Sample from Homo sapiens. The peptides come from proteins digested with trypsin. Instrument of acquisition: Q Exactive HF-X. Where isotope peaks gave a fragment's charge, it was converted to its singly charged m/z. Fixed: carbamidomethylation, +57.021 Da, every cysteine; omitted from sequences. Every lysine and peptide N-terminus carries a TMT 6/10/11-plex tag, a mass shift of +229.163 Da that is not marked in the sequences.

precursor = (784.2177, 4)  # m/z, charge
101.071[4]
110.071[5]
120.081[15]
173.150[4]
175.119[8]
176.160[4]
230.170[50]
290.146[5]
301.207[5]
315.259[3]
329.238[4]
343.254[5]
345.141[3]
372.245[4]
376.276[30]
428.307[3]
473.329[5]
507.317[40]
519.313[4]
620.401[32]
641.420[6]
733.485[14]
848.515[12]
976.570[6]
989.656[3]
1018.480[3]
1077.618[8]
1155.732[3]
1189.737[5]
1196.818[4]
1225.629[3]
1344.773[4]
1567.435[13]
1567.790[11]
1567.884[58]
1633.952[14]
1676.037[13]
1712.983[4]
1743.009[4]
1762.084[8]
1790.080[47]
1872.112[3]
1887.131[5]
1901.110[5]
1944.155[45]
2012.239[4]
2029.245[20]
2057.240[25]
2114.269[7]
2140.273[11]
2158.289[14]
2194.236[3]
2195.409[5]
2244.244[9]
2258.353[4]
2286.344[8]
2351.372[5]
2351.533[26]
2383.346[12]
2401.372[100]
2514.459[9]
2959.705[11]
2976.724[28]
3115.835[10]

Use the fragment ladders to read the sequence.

Converting the precursor at m/z 784.2177 (4+) to neutral mass gives 3132.842 Da.

Beginning at water plus a proton (19.018), read the y ions from the C-terminus:
y1 376.276: +357.258 = K(+229.16)
y2 507.317: +131.041 = M
y3 620.401: +113.084 = L/I
y4 733.485: +113.084 = L/I
y5 848.515: +115.030 = D
y6 976.570: +128.055 = Q
y7 1077.618: +101.048 = T
y? 1344.773: +267.155 = a gap that this step does not resolve
Delta (MH+ - last y): 1789.08 = a gap that this step does not resolve

Stepping through the b ions from the N-terminus, beginning from a proton (1.007):
b1 301.207: +300.200 = A with the terminal +229.16
b2 372.245: +71.038 = A
b3 519.313: +147.068 = F
b5 989.656: +470.343 = a mass that would fit K(+229.16) + L/I
b7 1189.737: +200.081 = a mass that would fit A + E
b9 1676.037: +486.300 = a mass that would fit E + K(+229.16)
b10 1790.080: +114.043 = N
b11 1887.131: +97.051 = P
b12 1944.155: +57.024 = G
b13 2057.240: +113.085 = L/I
b14 2158.289: +101.049 = T
b15 2286.344: +128.055 = Q
b16 2401.372: +115.028 = D
b17 2514.459: +113.087 = L/I
From the last b ion to the whole peptide (MH+, less water): 601.38 = a gap that this step does not resolve

These singly charged ions give only part of the sequence: AAF[470.343][200.081][486.300]NPGLTQDLLMK. L is written for L/I.

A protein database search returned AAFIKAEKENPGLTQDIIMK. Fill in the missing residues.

IK(+229.16) weighs 470.342, for the gap of 470.343.
AE weighs 200.080, for the gap of 200.081.
K(+229.16)E weighs 486.300, for the gap of 486.300.
The whole peptide comes to 3132.839 Da, against 3132.842 measured.

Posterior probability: 99%
Labelled peaks:
Imm-Q: 101.071
Imm-F: 120.081
cleaved tag: 230.170
b1: 301.207
internal TQD: 345.141
b2: 372.245
y1: 376.276
y2: 507.317
b3: 519.313
y3: 620.401
y4: 733.485
y5: 848.515
y6: 976.570
b5: 989.656
y7: 1077.618
b7: 1189.737
y10: 1344.773
parent(2+): 1567.435
b9: 1676.037
a10: 1762.084
b10: 1790.080
b11: 1887.131
b12: 1944.155
a13: 2029.245
b13: 2057.240
b14-18: 2140.273
b14: 2158.289
a15: 2258.353
b15: 2286.344
b16-18: 2383.346
b16: 2401.372
b17: 2514.459